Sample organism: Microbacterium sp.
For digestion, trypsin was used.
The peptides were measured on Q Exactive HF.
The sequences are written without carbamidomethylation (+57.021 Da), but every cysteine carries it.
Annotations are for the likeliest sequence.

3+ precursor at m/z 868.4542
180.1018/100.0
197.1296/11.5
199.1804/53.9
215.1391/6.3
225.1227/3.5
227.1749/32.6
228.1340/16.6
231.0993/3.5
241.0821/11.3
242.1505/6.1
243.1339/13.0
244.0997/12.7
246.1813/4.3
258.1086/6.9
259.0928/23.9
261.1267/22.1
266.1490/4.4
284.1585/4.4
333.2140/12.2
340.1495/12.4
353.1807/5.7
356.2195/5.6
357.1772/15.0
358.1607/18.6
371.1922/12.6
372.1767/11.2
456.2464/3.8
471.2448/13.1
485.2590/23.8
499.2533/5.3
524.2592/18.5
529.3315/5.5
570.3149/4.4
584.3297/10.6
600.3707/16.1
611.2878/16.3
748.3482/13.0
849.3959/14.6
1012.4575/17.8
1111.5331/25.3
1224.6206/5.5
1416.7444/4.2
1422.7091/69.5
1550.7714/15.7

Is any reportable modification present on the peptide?
Nope.

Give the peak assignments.
197.1296: internal-TI-H2O, 199.1804: a2+, 215.1391: internal-TI, 225.1227: internal-IE-H2O, 227.1749: b2+, 228.1340: internal-VQ, 231.0993: internal-EE-CO, 241.0821: internal-EE-H2O, 242.1505: internal-IQ, 243.1339: internal-IE, 258.1086: internal-QE, 259.0928: internal-EE, 340.1495: internal-EEV-H2O, 353.1807: internal-QEI-H2O, 356.2195: b3+, 357.1772: internal-VQE, 358.1607: internal-EEV, 371.1922: internal-QEI, 372.1767: internal-IEE, 456.2464: internal-EVVQ, 471.2448: internal-IEEV, 485.2590: b4+, 499.2533: internal-QEIQ, 524.2592: y4+, 584.3297: b5+, 611.2878: y5+, 748.3482: y6+, 849.3959: y7+, 1012.4575: y8+, 1111.5331: y9+, 1224.6206: y10+, 1422.7091: y12+, 1550.7714: y13+

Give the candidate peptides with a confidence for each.
IIEEVVQEIQPTIVYTHSPHDR 0.99

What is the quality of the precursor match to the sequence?
Compared with the calculated m/z (868.4536), the error amounts to +0.6 ppm.

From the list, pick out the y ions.
y4, y5, y6, y7, y8, y9, y10, y12 and y13.